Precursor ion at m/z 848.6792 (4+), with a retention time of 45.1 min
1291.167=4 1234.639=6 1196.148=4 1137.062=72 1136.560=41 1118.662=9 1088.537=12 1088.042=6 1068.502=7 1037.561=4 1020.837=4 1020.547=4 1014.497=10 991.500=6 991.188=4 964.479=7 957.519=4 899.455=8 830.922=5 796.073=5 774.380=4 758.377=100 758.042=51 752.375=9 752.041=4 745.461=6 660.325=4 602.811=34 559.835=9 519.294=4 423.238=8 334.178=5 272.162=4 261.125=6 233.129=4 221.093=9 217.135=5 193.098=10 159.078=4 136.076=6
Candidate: unassigned

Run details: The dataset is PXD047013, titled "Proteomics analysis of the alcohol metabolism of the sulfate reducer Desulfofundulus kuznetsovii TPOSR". Sample species: Desulfofundulus sp. TPOSR. The proteins had been digested by trypsin. Note that the data were acquired on Orbitrap Exploris 480 with HCD fragmentation.